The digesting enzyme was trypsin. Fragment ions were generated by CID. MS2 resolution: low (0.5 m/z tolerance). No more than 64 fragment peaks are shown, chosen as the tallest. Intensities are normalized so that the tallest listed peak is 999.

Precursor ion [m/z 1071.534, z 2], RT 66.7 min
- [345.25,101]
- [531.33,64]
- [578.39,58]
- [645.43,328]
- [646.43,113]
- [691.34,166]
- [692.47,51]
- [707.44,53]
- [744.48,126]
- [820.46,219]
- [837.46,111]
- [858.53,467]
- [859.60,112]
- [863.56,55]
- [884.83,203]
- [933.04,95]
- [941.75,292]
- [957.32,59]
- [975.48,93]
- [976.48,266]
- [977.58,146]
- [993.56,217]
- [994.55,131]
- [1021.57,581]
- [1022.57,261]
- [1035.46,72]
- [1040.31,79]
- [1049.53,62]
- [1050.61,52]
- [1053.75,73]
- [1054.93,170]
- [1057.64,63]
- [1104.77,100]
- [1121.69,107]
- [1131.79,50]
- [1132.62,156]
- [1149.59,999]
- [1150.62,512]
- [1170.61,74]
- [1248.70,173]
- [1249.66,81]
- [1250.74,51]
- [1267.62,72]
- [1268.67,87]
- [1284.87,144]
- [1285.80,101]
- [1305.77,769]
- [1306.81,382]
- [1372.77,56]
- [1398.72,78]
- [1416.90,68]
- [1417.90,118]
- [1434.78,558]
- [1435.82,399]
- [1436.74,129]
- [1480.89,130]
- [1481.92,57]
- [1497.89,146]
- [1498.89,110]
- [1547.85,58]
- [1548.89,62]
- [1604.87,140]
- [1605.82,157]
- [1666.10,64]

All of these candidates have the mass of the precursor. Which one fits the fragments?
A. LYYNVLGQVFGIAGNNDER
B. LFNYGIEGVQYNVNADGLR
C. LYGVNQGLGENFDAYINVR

B, LFNYGIEGVQYNVNADGLR. Ion types: b and y; matched: 2 for A, 20 for B and 1 for C.

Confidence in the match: secure, 99%
Matched peaks: y3 (345.25); y5 (531.33); b5-NH3 (578.39); y6 (645.43); y6 isotope (646.43); b6-NH3 (691.34); b6-NH3 isotope (692.47); y7 (744.48); b7-NH3 (820.46); b7 (837.46); y8 (858.53); y8 isotope (859.60); y16 2+ (884.83); y17 2+ (941.75); b9-H2O (975.48); b9-NH3 (976.48); b9-NH3 isotope (977.58); b9 (993.56); b9 isotope (994.55); y9 (1021.57); y9 isotope (1022.57); b10 (1121.69); y10-NH3 (1132.62); y10 (1149.59); y10 isotope (1150.62); y11 (1248.70); y11 isotope (1249.66); b11-NH3 (1267.62); y12 (1305.77); y12 isotope (1306.81); b12 (1398.72); y13-H2O (1416.90); y13 (1434.78); y13 isotope (1435.82); b13-NH3 (1480.89); b13-NH3 isotope (1481.92); b13 (1497.89); b13 isotope (1498.89); y14 (1547.85); y14 isotope (1548.89); y15 (1604.87); y15 isotope (1605.82)